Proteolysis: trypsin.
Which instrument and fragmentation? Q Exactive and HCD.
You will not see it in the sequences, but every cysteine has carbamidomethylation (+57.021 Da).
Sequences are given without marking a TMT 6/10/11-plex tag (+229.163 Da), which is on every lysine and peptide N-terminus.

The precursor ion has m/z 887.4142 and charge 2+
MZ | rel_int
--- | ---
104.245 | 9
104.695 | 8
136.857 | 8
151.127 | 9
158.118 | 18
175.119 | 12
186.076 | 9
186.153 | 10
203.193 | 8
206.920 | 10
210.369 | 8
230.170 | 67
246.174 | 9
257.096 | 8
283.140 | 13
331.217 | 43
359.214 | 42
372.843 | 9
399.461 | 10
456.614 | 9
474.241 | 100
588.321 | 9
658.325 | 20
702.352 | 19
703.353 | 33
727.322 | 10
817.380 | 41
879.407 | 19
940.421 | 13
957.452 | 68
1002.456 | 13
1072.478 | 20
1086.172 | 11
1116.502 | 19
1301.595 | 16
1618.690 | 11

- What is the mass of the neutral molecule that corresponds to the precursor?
  (m/z − 1.00728) × 2 = 1772.814 Da.

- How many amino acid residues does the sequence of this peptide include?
  The peptide has 15 residues.

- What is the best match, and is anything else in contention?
  EDLDDNANPANGSGR [0.99]

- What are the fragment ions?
  175.119 y1, 230.170 tag ion, 283.140 internal ANP, 331.217 a1, 359.214 b1, 474.241 b2, 658.325 y7, 702.352 b4, 817.380 b5, 940.421 y10-NH3, 957.452 y10, 1002.456 b7, 1072.478 y11, 1116.502 b8

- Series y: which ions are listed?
  y1, y7, y10 and y11.

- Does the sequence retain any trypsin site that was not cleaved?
  None were missed.